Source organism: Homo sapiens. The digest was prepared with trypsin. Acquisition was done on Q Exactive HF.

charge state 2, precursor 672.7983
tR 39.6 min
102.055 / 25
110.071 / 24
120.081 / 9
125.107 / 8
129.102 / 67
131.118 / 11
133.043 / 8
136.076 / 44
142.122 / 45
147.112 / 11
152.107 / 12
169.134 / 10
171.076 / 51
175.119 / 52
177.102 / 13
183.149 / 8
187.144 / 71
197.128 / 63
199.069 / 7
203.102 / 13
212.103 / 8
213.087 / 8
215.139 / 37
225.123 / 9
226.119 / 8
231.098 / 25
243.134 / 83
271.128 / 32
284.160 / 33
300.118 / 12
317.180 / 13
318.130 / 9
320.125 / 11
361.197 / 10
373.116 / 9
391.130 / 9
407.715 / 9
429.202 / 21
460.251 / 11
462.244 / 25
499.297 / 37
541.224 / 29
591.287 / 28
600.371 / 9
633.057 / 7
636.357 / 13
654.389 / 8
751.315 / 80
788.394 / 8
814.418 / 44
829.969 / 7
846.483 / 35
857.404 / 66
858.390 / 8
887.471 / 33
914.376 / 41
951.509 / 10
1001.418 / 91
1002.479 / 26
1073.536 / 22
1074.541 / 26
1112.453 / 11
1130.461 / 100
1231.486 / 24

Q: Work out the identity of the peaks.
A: y1 175.12, y2 361.20, y3 462.24, y4 591.29, y5 751.32, y6 914.38, y7 1001.42, y8 1130.46, y9 1231.49, b2 215.14, y8-H2O 1112.45, b2-H2O 197.13, a2 187.14, int. TE-CO 203.10, int. TE-H2O 213.09, int. TE 231.10, int. TES-H2O 300.12, int. TES 318.13, int. C[Carbamidomethyl]ET-H2O 373.12, int. C[Carbamidomethyl]ET 391.13, E immonium 102.06, C(cam) immonium 133.04, Y immonium 136.08

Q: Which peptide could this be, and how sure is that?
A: LTESYC[Carbamidomethyl]ETWR
Conf.: 99%

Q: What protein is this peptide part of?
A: Collagen alpha-1(XVIII) chain (COL18A1, P39060), residues 1701 to 1710.

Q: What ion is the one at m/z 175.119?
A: The ion y1 gives the peak at m/z 175.119; it corresponds to the last residue (R), charge 1+.

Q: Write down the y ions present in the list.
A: y1, y2, y3, y4, y5, y6, y7, y8 and y9.

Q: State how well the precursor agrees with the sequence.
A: That is an error of +0.3 ppm, since the calculated m/z is 672.7981.